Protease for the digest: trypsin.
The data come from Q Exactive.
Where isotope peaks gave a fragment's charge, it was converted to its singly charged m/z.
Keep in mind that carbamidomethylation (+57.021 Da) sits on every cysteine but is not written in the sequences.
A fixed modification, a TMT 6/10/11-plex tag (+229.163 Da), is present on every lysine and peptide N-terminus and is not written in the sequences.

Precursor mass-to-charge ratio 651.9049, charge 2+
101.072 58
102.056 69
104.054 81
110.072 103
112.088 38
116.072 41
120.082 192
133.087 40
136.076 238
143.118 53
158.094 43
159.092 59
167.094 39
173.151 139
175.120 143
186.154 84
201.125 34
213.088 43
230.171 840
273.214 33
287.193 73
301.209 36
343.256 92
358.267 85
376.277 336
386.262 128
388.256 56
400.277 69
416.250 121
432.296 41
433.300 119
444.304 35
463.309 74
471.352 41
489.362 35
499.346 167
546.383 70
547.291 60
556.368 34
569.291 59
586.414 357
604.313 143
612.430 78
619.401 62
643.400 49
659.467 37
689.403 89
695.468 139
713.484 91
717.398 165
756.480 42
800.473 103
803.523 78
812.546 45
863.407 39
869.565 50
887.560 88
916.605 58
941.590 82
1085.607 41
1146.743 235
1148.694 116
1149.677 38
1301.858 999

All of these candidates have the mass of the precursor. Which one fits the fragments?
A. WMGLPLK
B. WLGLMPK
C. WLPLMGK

A

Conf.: very strong, 99%
Fragment annotation: 104.05 M immonium, 159.09 W immonium, 230.17 cleaved tag, 358.27 y1-H2O, 376.28 y1, 388.26 a1, 416.25 b1, 471.35 y2-H2O, 489.36 y2, 547.29 b2, 586.41 y3, 604.31 b3, 689.40 a4, 717.40 b4, 887.56 y6